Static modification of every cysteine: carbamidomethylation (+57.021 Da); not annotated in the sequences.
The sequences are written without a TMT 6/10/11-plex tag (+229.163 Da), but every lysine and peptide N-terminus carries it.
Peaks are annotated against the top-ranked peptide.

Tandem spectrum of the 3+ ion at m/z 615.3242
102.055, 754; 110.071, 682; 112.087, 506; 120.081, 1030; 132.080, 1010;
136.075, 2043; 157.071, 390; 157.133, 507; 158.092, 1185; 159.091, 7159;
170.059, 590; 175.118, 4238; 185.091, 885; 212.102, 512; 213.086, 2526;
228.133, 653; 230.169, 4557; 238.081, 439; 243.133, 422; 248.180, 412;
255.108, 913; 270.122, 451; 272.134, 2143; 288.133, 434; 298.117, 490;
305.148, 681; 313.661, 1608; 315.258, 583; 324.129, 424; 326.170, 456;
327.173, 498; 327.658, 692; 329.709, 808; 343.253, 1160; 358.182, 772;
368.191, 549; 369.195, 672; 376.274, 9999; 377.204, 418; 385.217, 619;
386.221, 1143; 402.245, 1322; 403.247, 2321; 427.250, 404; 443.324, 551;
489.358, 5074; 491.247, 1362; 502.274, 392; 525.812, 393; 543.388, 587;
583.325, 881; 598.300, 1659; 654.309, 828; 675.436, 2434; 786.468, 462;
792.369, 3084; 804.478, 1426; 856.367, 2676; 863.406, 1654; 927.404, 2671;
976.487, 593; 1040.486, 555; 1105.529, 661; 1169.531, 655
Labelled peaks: Imm-E = 102.055, Imm-Y = 136.075, Imm-W = 159.091, tag ion = 230.169, IE internal = 243.133, y3-NH3(2+) = 329.709, y1 = 376.274, b1 = 377.204, b2-CH4SO = 427.250, y2 = 489.358, b2 = 491.247, b3 = 654.309, y3 = 675.436, y4-H2O = 786.468, b5-CH4SO = 792.369, y4 = 804.478, b5 = 856.367, b6-CH4SO = 863.406, b6 = 927.404, b7-CH4SO = 976.487, b7 = 1040.486, b8-CH4SO = 1105.529, b8 = 1169.531
Suggested sequence: M[Oxidation]NYSDAIEWLK
Chance of being right: 0.99
Next best: none
Precursor mass error: -4.5 ppm
Intensity explained: 57%
Bonds covered: 9 of 10
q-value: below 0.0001
Species: Mus musculus
Precursor neutral mass: 1842.951 Da

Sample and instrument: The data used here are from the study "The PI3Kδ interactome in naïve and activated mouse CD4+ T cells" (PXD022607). Origin (species): Mus musculus. The sample: material: CD4+ T cell blasts; extract: streptavidin affinity purification; mixed: p110δ-AviTag vs control pull-down, unstimulated vs TCR-stimulated. Protease: trypsin. Mass spectrometer Q Exactive Plus, fragmentation HCD.